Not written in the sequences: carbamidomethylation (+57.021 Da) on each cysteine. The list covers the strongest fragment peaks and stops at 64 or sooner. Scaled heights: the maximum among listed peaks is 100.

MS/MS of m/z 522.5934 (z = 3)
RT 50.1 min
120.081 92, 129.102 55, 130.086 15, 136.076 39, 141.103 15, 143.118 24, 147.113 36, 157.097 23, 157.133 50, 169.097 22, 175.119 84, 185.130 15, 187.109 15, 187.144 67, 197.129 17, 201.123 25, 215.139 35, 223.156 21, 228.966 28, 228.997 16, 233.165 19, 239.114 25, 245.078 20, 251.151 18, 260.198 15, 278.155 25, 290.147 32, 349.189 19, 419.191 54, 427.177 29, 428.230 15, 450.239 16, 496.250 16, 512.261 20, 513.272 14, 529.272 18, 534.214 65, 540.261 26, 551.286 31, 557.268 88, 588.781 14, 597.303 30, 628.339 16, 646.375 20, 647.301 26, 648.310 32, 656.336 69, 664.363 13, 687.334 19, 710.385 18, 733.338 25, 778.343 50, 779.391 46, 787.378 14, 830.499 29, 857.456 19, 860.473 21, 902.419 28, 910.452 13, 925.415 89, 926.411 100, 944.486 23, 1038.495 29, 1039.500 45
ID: DRGVEVMDLTTAMK - 99%
Calculated monoisotopic mass: 1564.7589 Da | Precursor mass error: -0.3 ppm | Explained intensity: 26% | Backbone bonds with an ion: 10 of 13 | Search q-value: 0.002 | Residues whose order the peaks leave open: D1-V4
Annotation:
y1: 147.113
y2: 278.155
y3: 349.189
y4: 450.239
y5: 551.286
y6: 664.363
y7: 779.391
y8: 910.452
b4: 428.230
b5: 557.268
b6: 656.336
b7: 787.378
b8: 902.419
y1-18: 129.102
y1-17: 130.086
y9-18^2: 496.250
a5: 529.272
a6: 628.339

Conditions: Sample details: organism: Metallosphaera javensis; material: whole cells; treatment: none (host monoculture). Digestion enzyme: trypsin. Spectra were recorded on Orbitrap Exploris 480 using HCD fragmentation.